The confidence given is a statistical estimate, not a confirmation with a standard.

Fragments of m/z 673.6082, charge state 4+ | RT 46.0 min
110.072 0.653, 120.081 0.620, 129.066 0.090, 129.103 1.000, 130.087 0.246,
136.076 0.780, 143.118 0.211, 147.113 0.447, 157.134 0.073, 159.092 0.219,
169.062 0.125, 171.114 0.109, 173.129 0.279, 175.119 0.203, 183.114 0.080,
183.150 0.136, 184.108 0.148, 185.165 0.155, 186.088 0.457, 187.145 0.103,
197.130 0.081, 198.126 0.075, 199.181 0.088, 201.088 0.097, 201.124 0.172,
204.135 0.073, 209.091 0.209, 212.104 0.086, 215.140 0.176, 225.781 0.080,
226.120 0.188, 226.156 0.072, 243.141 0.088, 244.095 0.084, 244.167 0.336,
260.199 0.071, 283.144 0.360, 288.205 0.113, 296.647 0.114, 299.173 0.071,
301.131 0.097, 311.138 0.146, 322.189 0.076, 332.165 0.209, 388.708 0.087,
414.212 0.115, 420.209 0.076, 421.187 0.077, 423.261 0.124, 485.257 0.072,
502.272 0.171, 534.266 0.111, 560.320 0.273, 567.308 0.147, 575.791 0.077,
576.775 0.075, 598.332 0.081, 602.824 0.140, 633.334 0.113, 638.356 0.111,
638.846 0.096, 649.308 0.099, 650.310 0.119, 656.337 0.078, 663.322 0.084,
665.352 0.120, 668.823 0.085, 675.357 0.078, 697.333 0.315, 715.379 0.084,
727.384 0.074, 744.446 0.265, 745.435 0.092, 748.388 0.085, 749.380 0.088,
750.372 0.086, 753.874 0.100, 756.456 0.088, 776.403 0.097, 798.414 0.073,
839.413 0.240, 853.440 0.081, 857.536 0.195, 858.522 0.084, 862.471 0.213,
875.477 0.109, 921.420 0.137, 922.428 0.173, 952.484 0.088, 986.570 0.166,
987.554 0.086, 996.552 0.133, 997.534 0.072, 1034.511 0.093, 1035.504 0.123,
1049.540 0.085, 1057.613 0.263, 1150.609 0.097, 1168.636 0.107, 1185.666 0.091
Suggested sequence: NKPDHALVQM(+15.99)ADGLQAELAIHYLK (0.90)
PTMs: oxidation on M10; Theoretical neutral mass: 2690.3850 Da; Intensity explained: 43%; Cleavages seen: 17 of 23; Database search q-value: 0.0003; Order taken from the database: N1-H5, A11-D12, A19-I20
Annotated peaks: 110.072 -> Imm-H, 129.103 -> y1-18, 130.087 -> y1-17, 136.076 -> Imm-Y, 147.113 -> y1, 226.120 -> b2-17, 244.095 -> internal ADG, 260.199 -> y2, 296.647 -> b5^2, 299.173 -> internal GLQ, 322.189 -> b3-18, 332.165 -> b6^2, 388.708 -> b7^2, 421.187 -> internal PDHA, 423.261 -> y3, 502.272 -> b9^2, 534.266 -> internal PDHAL, 560.320 -> y4, 575.791 -> b10^2, 633.334 -> internal PDHALV, 663.322 -> b6, 668.823 -> b12^2, 697.333 -> b13^2, 727.384 -> y13-17^2, 744.446 -> y6, 753.874 -> b14^2, 776.403 -> b7, 857.536 -> y7, 875.477 -> b8, 986.570 -> y8, 1057.613 -> y9, 1168.636 -> y10-17, 1185.666 -> y10

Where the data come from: Sample from Triticum aestivum. The sample: material: protoplasts; genotype: transient expression of TaSGT1-GFP; treatment: bait TaSGT1-GFP; time: 16 h after transfection; extract: immunoprecipitation eluate. Digestion of the proteins employed trypsin. Spectra were acquired by HCD fragmentation.